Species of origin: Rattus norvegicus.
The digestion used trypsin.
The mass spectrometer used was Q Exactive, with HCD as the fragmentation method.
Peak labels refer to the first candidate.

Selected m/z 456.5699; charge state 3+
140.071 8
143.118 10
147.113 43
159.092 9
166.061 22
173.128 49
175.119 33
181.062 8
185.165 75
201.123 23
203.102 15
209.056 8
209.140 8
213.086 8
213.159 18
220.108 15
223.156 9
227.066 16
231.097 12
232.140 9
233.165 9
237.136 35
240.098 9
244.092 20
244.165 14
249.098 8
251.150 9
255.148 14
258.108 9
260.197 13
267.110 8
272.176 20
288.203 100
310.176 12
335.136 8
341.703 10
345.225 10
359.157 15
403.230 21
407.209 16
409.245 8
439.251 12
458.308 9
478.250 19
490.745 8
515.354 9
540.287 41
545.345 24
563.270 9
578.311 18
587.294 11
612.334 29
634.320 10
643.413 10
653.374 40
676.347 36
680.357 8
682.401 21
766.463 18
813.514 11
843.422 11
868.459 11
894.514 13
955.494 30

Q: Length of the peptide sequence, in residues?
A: It contains 11 residues.

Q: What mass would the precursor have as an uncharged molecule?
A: 1366.688 Da, which is the difference m/z − 1.00728 multiplied by 3.

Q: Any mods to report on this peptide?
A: No modifications to list.

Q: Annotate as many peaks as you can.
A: y1 (175.119) | y2 (288.203) | y3 (403.230) | y4 (540.287) | y5 (653.374) | y6 (766.463) | y7 (894.514) | b2 (244.092) | y7-NH3++ (439.251) | b2-NH3 (227.066) | internal-QTE (359.157)

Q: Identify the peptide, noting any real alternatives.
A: DQTEQILHDIR
Assignment confidence: confident
Not ruled out: none close
Apparently also in the isolation window: VISLSGEHSIIGR (3+, m/z 456.59): b2 (213.159) | y2 (232.140) | y3 (345.225) | y4 (458.308) | y5 (545.345) | y6 (682.401) | y8 (868.459) | y9 (955.494)